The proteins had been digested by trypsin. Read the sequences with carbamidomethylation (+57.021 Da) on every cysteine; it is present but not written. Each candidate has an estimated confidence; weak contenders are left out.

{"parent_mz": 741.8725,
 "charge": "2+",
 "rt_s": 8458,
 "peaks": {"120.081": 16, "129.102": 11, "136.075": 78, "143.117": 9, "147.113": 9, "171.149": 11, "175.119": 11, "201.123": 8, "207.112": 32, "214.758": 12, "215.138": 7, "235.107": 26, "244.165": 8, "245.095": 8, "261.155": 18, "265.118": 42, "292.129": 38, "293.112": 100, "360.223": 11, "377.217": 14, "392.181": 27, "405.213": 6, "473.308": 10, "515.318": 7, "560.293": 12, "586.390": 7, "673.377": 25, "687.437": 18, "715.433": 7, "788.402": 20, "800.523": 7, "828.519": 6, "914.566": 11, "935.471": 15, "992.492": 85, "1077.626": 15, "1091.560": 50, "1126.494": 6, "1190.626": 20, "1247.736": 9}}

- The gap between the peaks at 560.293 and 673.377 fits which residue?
  Observed 113.084, residue mass 113.084, matched to leucine or isoleucine (L/I).

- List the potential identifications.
  YEVVGFDIAQWR (high)

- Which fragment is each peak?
  175.12 = y_1; 560.29 = y_4; 673.38 = y_5; 788.40 = y_6; 935.47 = y_7; 992.49 = y_8; 1091.56 = y_9; 1190.63 = y_10; 293.11 = b_2; 392.18 = b_3; 265.12 = a_2; 120.08 = immonium F; 136.08 = immonium Y

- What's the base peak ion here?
  At m/z 293.112 the ion is b_2, which denotes the first 2 residues (YE), charge 1+.

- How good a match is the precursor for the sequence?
  Calculated m/z: 741.8724; error: +0.1 ppm.

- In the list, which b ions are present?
  b2 and b3.

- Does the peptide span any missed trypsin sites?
  Zero missed sites.